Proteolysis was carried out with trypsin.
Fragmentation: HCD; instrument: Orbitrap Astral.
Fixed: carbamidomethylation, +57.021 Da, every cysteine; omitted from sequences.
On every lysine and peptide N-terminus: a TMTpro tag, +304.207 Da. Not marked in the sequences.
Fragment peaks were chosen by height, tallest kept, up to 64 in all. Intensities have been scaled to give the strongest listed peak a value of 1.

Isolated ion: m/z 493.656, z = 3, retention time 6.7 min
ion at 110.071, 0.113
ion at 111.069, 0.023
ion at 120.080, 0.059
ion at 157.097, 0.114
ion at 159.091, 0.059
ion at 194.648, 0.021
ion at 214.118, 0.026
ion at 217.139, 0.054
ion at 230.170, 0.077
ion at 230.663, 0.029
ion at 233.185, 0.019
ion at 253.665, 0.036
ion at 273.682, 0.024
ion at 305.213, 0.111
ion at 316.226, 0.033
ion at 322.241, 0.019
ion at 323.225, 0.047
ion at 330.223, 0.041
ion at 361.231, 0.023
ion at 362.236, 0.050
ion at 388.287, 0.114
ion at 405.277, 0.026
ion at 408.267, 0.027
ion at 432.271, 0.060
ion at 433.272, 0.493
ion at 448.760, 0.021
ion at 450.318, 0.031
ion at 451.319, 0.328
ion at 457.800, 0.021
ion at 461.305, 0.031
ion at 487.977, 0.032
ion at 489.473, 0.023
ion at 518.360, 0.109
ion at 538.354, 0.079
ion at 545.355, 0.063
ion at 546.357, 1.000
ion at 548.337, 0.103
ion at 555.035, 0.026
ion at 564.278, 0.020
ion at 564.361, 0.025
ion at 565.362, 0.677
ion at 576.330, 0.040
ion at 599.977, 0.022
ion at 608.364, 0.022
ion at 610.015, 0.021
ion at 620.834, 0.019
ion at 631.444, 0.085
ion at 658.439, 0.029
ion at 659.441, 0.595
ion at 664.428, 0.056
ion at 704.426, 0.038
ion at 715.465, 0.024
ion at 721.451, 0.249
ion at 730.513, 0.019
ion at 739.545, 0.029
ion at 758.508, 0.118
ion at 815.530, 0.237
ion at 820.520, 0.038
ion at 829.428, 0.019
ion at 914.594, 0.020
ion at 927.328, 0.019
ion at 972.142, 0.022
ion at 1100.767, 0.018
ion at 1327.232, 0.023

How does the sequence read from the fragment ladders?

The uncharged mass of the precursor at m/z 493.656 (3+) is 1477.946 Da.

Take water plus a proton (19.018) as the start and read the y series from the C-terminus:
y1 451.319: +432.301 = K(+304.21)
y2 565.362: +114.043 = N
y3 664.428: +99.066 = V
y4 721.451: +57.023 = G
y5 820.520: +99.069 = V
What is left from the last y ion to MH+: 658.43 = a gap, not read here

b series, N-terminal end first, starting from the mass of a proton (1.007):
b1 433.272: +432.265 = Q with the terminal +304.21
b2 546.357: +113.085 = L/I
b3 659.441: +113.084 = L/I
b4 758.508: +99.067 = V
b5 815.530: +57.022 = G
b6 914.594: +99.064 = V
Subtracting water and the last b ion from MH+: 546.35 = a gap (could be K(+304.21) + N, in either order)

The peptide comes out as QLIVGVNK, calculated mass 1477.948 Da. The steps do not tell L from I, so the letters chosen there are not shown by the ladders.

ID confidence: 0.85
Competing matches: QILVGVNK [0.10]
Identified fragments, taking the likeliest candidate:
- int(VG), 157.097
- int(VN), 214.118
- whole tag, 305.213
- y4++, 361.231
- a1, 405.277
- b1, 433.272
- y1, 451.319
- precursor-NH3+++, 487.977
- a2, 518.360
- b2, 546.357
- y2-NH3, 548.337
- y2, 565.362
- a3, 631.444
- b3, 659.441
- y3, 664.428
- y4-NH3, 704.426
- y4, 721.451
- a4, 730.513
- b4, 758.508
- b5, 815.530
- y5, 820.520
- b6, 914.594